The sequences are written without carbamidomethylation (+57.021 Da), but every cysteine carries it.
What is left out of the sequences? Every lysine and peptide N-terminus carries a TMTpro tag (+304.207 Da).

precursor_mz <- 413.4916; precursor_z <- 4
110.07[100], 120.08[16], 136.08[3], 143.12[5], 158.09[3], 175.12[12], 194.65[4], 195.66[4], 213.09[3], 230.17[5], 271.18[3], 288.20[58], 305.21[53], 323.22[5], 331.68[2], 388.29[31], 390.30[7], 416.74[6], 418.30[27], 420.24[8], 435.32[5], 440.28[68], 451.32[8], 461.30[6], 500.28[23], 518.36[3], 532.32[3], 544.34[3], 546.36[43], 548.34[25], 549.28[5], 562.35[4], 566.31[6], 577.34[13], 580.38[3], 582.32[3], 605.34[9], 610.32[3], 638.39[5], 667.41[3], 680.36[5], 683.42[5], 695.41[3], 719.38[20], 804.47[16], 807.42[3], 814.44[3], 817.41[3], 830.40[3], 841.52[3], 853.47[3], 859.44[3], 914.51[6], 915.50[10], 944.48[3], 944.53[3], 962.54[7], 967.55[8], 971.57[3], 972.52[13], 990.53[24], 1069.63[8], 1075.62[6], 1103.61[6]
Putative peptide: HYGGLTGLN[Ammonia-loss]K (prob. 0.90)
Mods: ammonia loss on N9; Molecular formula: C63[13C]14H121N15[15N]4O20; Precursor mass error: -0.8 ppm; Matched intensity: 40%; Bonds covered: 7 of 9; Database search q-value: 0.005; Neutral mass: 1649.937 Da
Peak assignments:
- y1, 451.32
- y2, 548.34
- b2, 605.34
- b3²⁺, 331.68
- b4, 719.38
- b5²⁺, 416.74
- b7, 990.53
- b8, 1103.61
- b6-H2O, 915.50
- b7-H2O, 972.52
- a2, 577.34
- a7, 962.54
- a8, 1075.62
- imm(H), 110.07
- imm(Y), 136.08
- intact tag, 305.21

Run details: The sample originates from Rattus norvegicus. Sample details: material: hippocampus; time: young adult (8 weeks old at start); tmt mix: ethanol gavage and water gavage rats; fraction: 15. Cleaved with trypsin. MS/MS acquired on Q Exactive HF.